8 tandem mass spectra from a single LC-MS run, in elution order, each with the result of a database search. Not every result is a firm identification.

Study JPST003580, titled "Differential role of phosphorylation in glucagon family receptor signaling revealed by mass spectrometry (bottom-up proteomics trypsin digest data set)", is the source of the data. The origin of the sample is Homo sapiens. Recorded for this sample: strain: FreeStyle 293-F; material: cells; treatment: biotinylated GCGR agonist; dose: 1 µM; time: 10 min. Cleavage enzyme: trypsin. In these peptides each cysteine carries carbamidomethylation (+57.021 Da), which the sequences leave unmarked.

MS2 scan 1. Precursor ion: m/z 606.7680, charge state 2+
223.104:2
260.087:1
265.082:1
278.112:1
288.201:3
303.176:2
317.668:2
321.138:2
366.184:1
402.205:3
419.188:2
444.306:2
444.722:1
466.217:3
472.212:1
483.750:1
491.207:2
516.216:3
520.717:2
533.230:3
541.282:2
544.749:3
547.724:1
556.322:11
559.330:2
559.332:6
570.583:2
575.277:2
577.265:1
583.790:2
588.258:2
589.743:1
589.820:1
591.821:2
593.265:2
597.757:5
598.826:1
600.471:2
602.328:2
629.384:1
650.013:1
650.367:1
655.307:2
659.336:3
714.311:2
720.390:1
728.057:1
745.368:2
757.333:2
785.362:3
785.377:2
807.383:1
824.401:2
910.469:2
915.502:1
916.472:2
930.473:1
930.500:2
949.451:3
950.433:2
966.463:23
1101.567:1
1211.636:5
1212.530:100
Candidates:
* MDYEDDRLR	70%
* other	30%
Precursor neutral mass: 1211.521 Da
What each peak is:
y2 +LR 288.201
y3 +R 444.306
y4 +D 559.332
y6^2 +ED 402.205
y7 +Y 966.463
y7-NH3 949.451
parent-H2O^2 597.757
parent 1212.530

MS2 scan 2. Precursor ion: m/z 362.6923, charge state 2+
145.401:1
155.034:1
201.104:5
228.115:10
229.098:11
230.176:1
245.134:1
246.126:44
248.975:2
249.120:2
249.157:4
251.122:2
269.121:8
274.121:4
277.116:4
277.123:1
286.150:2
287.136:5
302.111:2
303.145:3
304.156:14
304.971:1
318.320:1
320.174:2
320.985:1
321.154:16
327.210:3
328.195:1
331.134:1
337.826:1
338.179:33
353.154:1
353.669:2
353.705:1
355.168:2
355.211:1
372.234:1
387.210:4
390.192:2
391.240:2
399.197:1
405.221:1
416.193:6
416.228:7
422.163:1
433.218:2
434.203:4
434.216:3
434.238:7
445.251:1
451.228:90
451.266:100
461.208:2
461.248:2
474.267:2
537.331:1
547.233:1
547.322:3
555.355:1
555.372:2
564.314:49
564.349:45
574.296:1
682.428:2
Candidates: no confident match
Precursor neutral mass: 723.370 Da

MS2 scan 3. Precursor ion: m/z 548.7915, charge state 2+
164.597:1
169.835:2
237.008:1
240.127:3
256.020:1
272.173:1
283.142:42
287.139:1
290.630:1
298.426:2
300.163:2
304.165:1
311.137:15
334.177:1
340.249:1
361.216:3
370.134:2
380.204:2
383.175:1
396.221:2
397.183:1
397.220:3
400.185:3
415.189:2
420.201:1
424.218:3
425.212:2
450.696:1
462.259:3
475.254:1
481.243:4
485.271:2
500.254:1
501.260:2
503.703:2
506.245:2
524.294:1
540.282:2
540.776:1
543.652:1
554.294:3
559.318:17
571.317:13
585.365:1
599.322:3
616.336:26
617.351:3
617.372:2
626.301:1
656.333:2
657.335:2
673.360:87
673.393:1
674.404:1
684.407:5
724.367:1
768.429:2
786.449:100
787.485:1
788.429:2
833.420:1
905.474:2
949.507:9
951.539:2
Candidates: unknown
Precursor neutral mass: 1095.568 Da

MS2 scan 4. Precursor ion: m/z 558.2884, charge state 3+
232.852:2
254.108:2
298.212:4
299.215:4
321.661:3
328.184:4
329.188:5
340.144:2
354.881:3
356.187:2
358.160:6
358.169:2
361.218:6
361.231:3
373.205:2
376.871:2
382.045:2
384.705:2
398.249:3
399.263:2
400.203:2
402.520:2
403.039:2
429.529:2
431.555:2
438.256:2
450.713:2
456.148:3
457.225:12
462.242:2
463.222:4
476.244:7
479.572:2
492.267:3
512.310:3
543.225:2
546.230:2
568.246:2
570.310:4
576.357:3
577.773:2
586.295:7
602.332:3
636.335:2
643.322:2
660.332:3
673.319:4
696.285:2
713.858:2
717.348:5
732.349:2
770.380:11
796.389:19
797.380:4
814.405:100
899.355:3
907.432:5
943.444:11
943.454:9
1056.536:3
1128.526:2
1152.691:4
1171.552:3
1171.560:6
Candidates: no peptide assigned
Precursor neutral mass: 1671.843 Da

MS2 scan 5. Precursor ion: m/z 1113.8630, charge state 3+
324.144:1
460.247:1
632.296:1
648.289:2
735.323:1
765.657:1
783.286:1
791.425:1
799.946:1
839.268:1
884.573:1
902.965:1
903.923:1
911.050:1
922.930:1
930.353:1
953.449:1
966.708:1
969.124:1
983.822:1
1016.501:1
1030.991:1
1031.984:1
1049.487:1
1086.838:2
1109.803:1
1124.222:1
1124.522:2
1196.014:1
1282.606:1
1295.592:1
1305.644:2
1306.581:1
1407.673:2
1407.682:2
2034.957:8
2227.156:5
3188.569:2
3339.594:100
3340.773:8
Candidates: no confident match
Precursor neutral mass: 3338.567 Da

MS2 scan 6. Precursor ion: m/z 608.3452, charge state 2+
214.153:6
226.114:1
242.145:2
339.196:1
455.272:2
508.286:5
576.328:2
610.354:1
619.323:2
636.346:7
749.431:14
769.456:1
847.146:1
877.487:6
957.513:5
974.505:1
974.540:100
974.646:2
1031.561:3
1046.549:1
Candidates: not identified
Precursor neutral mass: 1214.676 Da

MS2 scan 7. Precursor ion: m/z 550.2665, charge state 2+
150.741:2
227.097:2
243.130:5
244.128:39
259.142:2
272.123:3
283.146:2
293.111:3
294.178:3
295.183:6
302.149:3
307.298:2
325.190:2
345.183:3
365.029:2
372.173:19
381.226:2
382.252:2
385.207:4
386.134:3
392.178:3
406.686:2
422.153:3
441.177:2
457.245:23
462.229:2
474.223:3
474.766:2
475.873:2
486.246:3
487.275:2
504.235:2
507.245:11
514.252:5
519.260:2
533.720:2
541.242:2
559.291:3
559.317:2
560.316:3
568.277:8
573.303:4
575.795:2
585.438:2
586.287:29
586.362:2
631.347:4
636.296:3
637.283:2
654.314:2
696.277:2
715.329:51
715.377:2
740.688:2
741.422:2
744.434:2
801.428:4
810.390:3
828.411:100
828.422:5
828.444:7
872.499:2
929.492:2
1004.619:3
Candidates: none found
Precursor neutral mass: 1098.518 Da

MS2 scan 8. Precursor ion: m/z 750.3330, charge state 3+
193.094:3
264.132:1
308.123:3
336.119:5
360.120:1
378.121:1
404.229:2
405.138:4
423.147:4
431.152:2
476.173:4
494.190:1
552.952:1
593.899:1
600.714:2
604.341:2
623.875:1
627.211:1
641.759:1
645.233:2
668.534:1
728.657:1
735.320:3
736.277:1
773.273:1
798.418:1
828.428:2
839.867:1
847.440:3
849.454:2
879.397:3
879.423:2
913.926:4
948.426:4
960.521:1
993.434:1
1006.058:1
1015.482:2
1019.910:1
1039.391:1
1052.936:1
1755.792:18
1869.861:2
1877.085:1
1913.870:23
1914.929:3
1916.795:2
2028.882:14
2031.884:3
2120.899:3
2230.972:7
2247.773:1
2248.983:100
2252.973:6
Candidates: unknown
Precursor neutral mass: 2247.977 Da